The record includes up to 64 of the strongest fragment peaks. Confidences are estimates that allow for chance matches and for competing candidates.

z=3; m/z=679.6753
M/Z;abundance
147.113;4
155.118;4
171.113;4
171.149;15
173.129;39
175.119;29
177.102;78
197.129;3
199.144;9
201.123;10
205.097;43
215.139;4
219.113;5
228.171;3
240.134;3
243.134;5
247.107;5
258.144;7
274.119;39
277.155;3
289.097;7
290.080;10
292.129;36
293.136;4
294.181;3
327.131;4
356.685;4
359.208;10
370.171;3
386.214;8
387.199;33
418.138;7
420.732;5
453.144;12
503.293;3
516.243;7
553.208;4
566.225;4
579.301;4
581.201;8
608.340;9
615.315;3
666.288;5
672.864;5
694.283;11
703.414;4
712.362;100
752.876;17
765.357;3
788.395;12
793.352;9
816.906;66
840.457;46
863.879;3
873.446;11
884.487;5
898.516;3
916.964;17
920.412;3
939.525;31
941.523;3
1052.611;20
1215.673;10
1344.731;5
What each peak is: y1 (175.12), y3 (387.20), y4 (516.24), y5 (615.32), y6 (712.36), y6^2 (356.69), y7 (840.46), y7^2 (420.73), y8 (939.53), y9 (1052.61), y10 (1215.67), y10^2 (608.34), y11^2 (672.86), y12^2 (752.88), y13^2 (788.40), y14^2 (816.91), y15^2 (873.45), y16^2 (916.96), b2 (205.10), b3 (292.13), y3-17 (370.17), b3-18 (274.12), a2 (177.10), int(LG) (171.11), int(SL-28) (173.13), int(PV) (197.13), int(SL) (201.12), int(VK) (228.17), int(SLG-18) (240.13), int(SLG) (258.14), int(YL) (277.16), int(GAC(+57.02)) (289.10), int(C(+57.02)E) (290.08), int(GAC(+57.02)E) (418.14), int(C(+57.02)EY) (453.14), int(C(+57.02)EYL) (566.23)
Call: GFSLGAC(+57.02)EYLVKPVEPDR (near certain)
Elemental formula: C91H141N23O28S
Mass error: +0.2 ppm
Bonds covered: 15 of 17
Protein match: histidine kinase (MXAN_0733, Q1DEC4)
Species: Myxococcus xanthus
Order taken from the database: G1-F2, P16-D17

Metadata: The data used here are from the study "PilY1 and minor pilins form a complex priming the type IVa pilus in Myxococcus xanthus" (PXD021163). The sample originates from Myxococcus xanthus DK 1622. Recorded for this sample: strain: DK1622 derivative. For digestion, trypsin was used. Analysis was carried out on Q Exactive.